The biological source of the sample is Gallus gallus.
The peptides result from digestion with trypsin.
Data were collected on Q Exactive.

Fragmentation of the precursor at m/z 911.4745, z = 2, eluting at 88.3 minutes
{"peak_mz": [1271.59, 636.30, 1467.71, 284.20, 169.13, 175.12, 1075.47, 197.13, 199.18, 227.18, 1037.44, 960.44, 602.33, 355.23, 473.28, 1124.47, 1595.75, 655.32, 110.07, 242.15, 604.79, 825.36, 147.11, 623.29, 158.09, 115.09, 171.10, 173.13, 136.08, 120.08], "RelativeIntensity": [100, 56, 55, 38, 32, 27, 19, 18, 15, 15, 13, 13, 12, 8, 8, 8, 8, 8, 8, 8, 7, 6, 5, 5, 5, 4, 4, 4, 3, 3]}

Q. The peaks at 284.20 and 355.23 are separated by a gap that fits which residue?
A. A residue mass of 71.04, that of alanine (A), matches the observed gap of 71.03.

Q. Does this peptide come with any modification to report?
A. No, nothing to report.

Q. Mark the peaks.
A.
mz,ion
158.09,y1-NH3
175.12,y1
197.13,int(PV)
199.18,a2
227.18,b2
242.15,int(LQ)
284.20,b3
355.23,b4
473.28,y4
602.33,y5
636.30,y11++
960.44,y8
1075.47,y9
1271.59,y11
1467.71,y13

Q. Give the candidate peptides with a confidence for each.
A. LLGAPVPVDENDEGLQR
Conf.: high, 99%
Other contenders: nothing close

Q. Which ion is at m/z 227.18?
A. The signal at m/z 227.18 corresponds to b2, namely the first 2 residues (LL), charge 1+.

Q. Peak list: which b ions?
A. b2, b3 and b4.

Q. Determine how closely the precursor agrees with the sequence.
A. The deviation from the calculated m/z of 911.4707 is +4.2 ppm.